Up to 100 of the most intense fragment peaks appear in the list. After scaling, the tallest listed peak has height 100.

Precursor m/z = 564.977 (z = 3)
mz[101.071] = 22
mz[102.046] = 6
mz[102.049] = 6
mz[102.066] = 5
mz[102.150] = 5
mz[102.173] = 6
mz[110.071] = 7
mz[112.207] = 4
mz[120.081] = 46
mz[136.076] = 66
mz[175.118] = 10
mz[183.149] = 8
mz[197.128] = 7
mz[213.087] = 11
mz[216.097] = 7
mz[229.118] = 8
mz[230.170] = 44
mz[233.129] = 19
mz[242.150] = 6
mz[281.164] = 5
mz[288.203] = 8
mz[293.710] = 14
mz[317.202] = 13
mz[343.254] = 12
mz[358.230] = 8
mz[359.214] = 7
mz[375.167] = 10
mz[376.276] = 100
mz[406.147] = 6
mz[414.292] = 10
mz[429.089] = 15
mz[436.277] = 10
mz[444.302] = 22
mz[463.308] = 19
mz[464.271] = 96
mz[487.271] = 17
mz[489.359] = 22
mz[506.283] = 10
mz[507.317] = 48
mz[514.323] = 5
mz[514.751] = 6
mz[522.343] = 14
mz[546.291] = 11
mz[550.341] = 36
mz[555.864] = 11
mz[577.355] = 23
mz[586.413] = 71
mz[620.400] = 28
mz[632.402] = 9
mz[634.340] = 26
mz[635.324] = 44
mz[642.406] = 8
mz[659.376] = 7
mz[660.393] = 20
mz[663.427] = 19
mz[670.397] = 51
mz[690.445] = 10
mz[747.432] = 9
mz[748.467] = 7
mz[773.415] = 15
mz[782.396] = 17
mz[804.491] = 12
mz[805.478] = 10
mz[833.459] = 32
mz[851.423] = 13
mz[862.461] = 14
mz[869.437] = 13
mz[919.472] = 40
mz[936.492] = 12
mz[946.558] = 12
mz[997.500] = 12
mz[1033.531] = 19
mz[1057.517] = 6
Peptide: [TMT6plex]-SFPVPYNLEELR (0.99)
Elemental formula: C76[13C]4H122N17[15N]O22
Monoisotopic mass: 1691.9086 Da
Share of listed intensity explained: 27%
Order not shown by the fragments: P3-V4, P5-Y6
Assignments: 120.08 imm F | 136.08 imm Y | 175.12 y1 | 230.17 tag ion | 288.20 y2 | 317.20 b1 | 375.17 int(PYN) | 436.28 a2 | 464.27 b2 | 546.29 y4 | 659.38 y5 | 660.39 b4 | 773.42 y6 | 1033.53 y8

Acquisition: Sample: Rattus norvegicus. The study asks how glucose stimulation changes protein phosphorylation and kinase activity over time in insulin-secreting rat beta-cells. INS-1E cells were exposed to high glucose (16.7 mM) or kept at low glucose (2.5 mM) for 5, 30 and 60 min. Samples were TMT10plex-multiplexed, so each run holds several conditions, and both phospho-enriched and non-enriched fractions were analysed. The proteins underwent trypsin digestion. The instrument used was LTQ Orbitrap Elite.